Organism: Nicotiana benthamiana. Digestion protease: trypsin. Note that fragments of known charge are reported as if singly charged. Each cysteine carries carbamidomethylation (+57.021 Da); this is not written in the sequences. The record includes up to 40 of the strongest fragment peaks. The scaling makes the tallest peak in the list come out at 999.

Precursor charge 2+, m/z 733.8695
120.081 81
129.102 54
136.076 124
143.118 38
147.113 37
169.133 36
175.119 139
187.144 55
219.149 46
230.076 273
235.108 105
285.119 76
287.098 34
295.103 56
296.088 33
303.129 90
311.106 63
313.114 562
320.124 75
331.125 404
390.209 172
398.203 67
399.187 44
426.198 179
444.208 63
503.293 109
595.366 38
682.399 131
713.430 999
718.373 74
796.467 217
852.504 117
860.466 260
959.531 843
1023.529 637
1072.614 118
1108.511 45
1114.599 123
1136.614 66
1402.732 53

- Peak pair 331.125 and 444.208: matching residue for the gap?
  Subtraction gives 113.083, which matches the residue mass of leucine or isoleucine (L/I) (113.084).

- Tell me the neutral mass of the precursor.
  Multiplying (m/z − 1.00728) by 2 gives a neutral mass of 1465.724 Da.

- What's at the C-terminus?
  The residue is arginine (R).

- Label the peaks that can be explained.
  immonium Y (136.076); y(1) (175.119); b(2) (230.076); a(3) (303.129); int YM[Oxidation] (311.106); b(3)-H2O (313.114); b(3) (331.125); y(3) (390.209); b(4)-H2O (426.198); b(4) (444.208); y(4) (503.293); y(6) (713.430); y(7)-CH4SO (796.467); y(7) (860.466); y(8)-CH4SO (959.531); y(8) (1023.529); y(9)-CH4SO (1072.614); y(9) (1136.614)

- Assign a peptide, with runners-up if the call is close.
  {"DNTIYM[Oxidation]PILSQR": "confident"}

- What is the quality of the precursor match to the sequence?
  Theory gives m/z 733.8690; the error is then +0.6 ppm.

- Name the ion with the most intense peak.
  m/z 713.430, ion y(6), the last 6 residues (PILSQR), charge 1+.